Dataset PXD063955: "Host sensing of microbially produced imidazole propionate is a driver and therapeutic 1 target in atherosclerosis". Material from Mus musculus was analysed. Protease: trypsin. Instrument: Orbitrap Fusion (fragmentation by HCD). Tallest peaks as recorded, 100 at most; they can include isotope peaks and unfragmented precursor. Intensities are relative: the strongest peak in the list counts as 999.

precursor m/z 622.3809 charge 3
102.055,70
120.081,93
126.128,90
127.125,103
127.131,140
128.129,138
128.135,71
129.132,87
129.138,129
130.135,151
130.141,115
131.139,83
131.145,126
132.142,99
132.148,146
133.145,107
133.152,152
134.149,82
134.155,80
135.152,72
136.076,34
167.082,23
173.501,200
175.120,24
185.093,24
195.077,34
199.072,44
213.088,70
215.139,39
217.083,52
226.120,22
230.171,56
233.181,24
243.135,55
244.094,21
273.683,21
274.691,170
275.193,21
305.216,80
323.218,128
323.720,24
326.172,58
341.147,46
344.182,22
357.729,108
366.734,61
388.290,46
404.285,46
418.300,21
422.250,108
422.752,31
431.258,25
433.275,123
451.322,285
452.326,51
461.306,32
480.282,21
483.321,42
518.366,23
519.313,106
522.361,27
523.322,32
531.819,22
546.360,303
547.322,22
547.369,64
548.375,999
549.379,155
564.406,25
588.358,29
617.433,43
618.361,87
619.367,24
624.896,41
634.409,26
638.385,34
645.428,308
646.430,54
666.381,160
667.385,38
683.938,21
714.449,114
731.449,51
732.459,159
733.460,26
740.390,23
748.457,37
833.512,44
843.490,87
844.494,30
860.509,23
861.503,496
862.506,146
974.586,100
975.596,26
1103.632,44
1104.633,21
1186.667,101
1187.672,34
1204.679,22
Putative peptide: (+304.21)-QLVSELETLPK(+304.21) [99%]
Monoisotopic mass: 1864.1167 Da
Cleavages seen: 10 of 10
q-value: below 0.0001
Protein: Coiled-coil domain-containing protein 22 (Ccdc22, Q9JIG7)
Protein positions: 476-486
Measured neutral mass: 1864.121 Da
Order not fixed by the main ion series: none
Fragment matches: imm. E at 102.055, tag reporter at 126.128, tag reporter at 127.125, tag reporter at 127.131, tag reporter at 128.129, tag reporter at 128.135, tag reporter at 129.132, tag reporter at 129.138, tag reporter at 130.135, tag reporter at 130.141, tag reporter at 131.139, tag reporter at 131.145, tag reporter at 132.142, tag reporter at 132.148, tag reporter at 133.145, tag reporter at 133.152, tag reporter at 134.149, tag reporter at 134.155, tag reporter at 135.152, internal SE-H2O at 199.072, internal TL at 215.139, internal SE at 217.083, internal EL at 243.135, y2(2+) at 274.691, y2(2+) M+1 at 275.193, whole tag at 305.216, internal LET-H2O at 326.172, internal LET at 344.182, b1 at 433.275, y1 at 451.322, y1 M+1 at 452.326, a2 at 518.366, b2 at 546.360, y2 at 548.375, y2 M+1 at 549.379, a3 at 617.433, b3 at 645.428, b3 M+1 at 646.430, b4-H2O at 714.449, b4 at 732.459, b4 M+1 at 733.460, a5 at 833.512, b5-H2O at 843.490, b5-H2O M+1 at 844.494, b5 at 861.503, b5 M+1 at 862.506, b6 at 974.586, b6 M+1 at 975.596, b7 at 1103.632, b7 M+1 at 1104.633, b8-H2O at 1186.667, b8-H2O M+1 at 1187.672, b8 at 1204.679